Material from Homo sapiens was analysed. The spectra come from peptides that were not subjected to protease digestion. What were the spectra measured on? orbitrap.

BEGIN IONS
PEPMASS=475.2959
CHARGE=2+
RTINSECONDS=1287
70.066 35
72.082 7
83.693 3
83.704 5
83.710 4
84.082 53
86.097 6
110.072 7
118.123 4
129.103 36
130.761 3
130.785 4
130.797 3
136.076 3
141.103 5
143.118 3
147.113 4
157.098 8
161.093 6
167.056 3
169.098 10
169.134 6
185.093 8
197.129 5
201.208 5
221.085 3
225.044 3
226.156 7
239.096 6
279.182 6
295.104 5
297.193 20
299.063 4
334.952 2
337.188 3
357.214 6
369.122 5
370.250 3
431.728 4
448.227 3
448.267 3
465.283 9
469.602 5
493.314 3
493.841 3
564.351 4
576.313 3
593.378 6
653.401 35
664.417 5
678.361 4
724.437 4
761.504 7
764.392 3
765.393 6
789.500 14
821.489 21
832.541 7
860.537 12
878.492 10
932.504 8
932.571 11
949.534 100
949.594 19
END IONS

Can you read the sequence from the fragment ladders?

The precursor appears at m/z 475.2959 with charge 2+; its neutral mass is 948.577 Da.

y series, read from the C-terminus, starting from water plus a proton (19.018):
y2 161.093: +142.075 = perhaps A + A
y4 357.214: +196.121 = a mass that would fit P + V
y(n) 653.401: +296.187 = a gap that this step does not resolve
y(n) 724.437: +71.036 = A
y(n) 821.489: +97.052 = P
The gap from the last y ion to the whole peptide (MH+) is 128.10, which corresponds to K

b ions read from the N-terminal end; the starting point is a proton (1.007):
b2 226.156: +225.149 = a mass that would fit K + P
b3 297.193: +71.037 = A
b5 465.283: +168.090 = a mass that would fit A + P
b6 593.378: +128.095 = K
b8 789.500: +196.122 = a mass that would fit P + V
b9 860.537: +71.037 = A
Going from the last b ion to the whole peptide (MH+ minus water): 71.04 = A

So far the sequence reads KPA<168.090>K<196.122>AA, with masses in place of the unread parts.

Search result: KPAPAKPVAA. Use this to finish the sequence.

Gap 168.090 -> PA (168.090)
Gap 196.122 -> PV (196.121)
Total: 948.576 Da calculated, 948.577 Da from the precursor.

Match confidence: secure, 99%
Matched peaks: 84.082 -> imm. K-NH3, 653.401 -> y7, 70.066 -> imm. P, 821.489 -> y9, 297.193 -> b3, 789.500 -> b8, 860.537 -> b9, 465.283 -> b5, 832.541 -> a9, 761.504 -> a8, 226.156 -> b2, 72.082 -> imm. V, 357.214 -> y4, 279.182 -> b3-H2O, 593.378 -> b6, 161.093 -> y2, 724.437 -> y8, 564.351 -> int. PAKPVA, 493.314 -> int. PAKPV, 337.188 -> int. PAPA